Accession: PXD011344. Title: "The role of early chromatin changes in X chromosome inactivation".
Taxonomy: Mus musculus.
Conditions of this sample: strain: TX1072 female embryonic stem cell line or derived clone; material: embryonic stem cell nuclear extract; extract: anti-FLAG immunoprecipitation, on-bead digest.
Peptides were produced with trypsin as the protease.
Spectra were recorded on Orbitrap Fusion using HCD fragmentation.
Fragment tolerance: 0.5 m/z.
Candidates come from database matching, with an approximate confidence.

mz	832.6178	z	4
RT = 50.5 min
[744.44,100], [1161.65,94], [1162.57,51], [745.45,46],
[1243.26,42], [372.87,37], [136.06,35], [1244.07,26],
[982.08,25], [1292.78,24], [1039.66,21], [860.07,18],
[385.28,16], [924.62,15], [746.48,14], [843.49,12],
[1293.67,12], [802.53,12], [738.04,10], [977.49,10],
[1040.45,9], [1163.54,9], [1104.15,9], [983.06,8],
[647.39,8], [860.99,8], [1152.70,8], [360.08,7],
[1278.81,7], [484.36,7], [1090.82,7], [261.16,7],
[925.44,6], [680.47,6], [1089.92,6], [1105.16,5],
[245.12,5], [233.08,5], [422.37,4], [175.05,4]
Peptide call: ARADEATAGGSRSEDEDEDDEDYVPYVPLR (secure, 99%)
Chemical formula: C137H207N39O58; Monoisotopic mass: 3326.4447 Da; Explained intensity: 71%; Bonds covered: 14 of 29; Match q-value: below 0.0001; From protein: Probable ATP-dependent RNA helicase DDX41 (Ddx41, Q91VN6); Protein positions: 11-40; Species: Mus musculus; Order taken from the database: A1-E14, P28-L29
Ions assigned:
y6	744.44
b22²⁺	1161.65
y6 iso1	745.45
y21²⁺ or b23²⁺	1243.26
y6²⁺	372.87
imm. Y	136.06
b19²⁺ or b27³⁺	982.08
b24²⁺	1292.78
b20²⁺	1039.66
b17²⁺	860.07
y3	385.28
b18²⁺	924.62
y7	843.49
b16²⁺	802.53
b15²⁺	738.04
b21²⁺	1104.15
y5	647.39
y4	484.36
b14²⁺	680.47
y1	175.05